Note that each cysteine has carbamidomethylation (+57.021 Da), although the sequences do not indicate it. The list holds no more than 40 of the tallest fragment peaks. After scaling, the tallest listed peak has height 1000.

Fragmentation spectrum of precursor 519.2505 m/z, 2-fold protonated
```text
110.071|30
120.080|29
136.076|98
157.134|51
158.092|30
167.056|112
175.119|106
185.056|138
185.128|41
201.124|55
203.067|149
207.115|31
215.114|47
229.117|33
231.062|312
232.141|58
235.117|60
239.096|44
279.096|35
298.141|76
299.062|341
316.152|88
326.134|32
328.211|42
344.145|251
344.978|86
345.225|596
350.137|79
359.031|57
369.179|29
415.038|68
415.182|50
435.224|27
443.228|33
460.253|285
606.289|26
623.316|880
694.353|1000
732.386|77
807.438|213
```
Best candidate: DDLAYDLGR, 0.99
Mods: none
Elemental formula: C44H68N12O17
Error: +3.8 ppm
Share of listed intensity explained: 78%
Measured neutral mass: 1036.486 Da
Residues the ladder does not order: none
Matched peaks: y1 at 175.119; y2 at 232.141; y3 at 345.225; y4 at 460.253; y5 at 623.316; y6 at 694.353; y7 at 807.438; b2 at 231.062; b3 at 344.145; b4 at 415.182; y1-NH3 at 158.092; y2-NH3 at 215.114; y4-NH3 at 443.228; y5-NH3 at 606.289; b3-H2O at 326.134; a2 at 203.067; a3 at 316.152; internal LA-CO at 157.134; internal LA at 185.128; internal DL-CO at 201.124; internal DL at 229.117; internal YD at 279.096; internal AYD at 350.137; imm(Y) at 136.076

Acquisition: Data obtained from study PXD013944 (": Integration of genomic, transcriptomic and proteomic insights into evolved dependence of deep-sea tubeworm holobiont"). Sample details: organism: Paraescarpia echinospica with endosymbiont; material: trophosome; setting: deep-sea cold seep. Digestion was done with trypsin. Mass spectrometer: LTQ Orbitrap.